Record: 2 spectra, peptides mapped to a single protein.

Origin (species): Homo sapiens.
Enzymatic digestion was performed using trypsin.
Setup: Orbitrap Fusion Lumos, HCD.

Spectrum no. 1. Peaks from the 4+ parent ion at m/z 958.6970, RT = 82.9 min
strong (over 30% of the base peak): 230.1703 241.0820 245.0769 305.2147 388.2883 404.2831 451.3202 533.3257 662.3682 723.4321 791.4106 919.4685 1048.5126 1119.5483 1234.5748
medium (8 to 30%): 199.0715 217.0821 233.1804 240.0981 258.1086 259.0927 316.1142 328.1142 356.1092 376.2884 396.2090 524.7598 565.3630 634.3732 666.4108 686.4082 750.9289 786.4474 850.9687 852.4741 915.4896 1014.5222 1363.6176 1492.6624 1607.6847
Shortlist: {"[+304.2071]-VEEEQEADEEDVS[+79.9663]EEEAESK[+304.2071]EGTNK[+304.2071]": 0.99}
Peak annotations:
ion	m/z
internal ES-H2O	199.0715
internal ES	217.0821
internal EQ-H2O	240.0981
internal EE-H2O	241.0820
internal DE	245.0769
internal EQ	258.1086
internal EE	259.0927
tag ion	305.2147
internal EAD	316.1142
a1	376.2884
b1	404.2831
y1	451.3202
b2	533.3257
y2	565.3630
a3	634.3732
b3	662.3682
y3	666.4108
y7(2+)	686.4082
y4	723.4321
y8(2+)	750.9289
y9(2+)	786.4474
b4	791.4106
y10(2+)	850.9687
y5	852.4741
y11(2+)	915.4896
b5	919.4685
y13-H3PO4(2+)	1014.5222
b6	1048.5126
b7	1119.5483
b8	1234.5748
b9	1363.6176
b10	1492.6624
b11	1607.6847

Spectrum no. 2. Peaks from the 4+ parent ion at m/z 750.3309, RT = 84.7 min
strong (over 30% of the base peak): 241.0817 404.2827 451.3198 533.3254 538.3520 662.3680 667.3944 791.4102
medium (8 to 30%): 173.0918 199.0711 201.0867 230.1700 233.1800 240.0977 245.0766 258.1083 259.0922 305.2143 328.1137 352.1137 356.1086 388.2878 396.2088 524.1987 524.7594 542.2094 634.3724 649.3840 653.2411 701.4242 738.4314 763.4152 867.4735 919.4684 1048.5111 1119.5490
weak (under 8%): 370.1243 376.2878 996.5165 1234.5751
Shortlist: {"[+304.2071]-VEEEQEADEEDVS[+79.9663]EEEAESK[+304.2071]": 0.99}
Peak annotations:
ion	m/z
internal EA-CO	173.0918
internal EA	201.0867
internal EQ-H2O	240.0977
internal EE-H2O	241.0817
internal DE	245.0766
internal EQ	258.1083
internal EE	259.0922
tag ion	305.2143
a1	376.2878
b1	404.2827
y1	451.3198
b2	533.3254
y2	538.3520
a3	634.3724
y3-H2O	649.3840
b3	662.3680
y3	667.3944
y4	738.4314
a4	763.4152
b4	791.4102
y5	867.4735
b5	919.4684
y6	996.5165
b6	1048.5111
b7	1119.5490
b8	1234.5751

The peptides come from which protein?
Thioredoxin-related transmembrane protein 1 (TMX1, Q9H3N1).

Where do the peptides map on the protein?
VEEEQEADEEDVSEEEAESK (235-254), VEEEQEADEEDVSEEEAESKEGTNK (235-259).

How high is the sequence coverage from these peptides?
Coverage by residue: 25 of 280 (9%).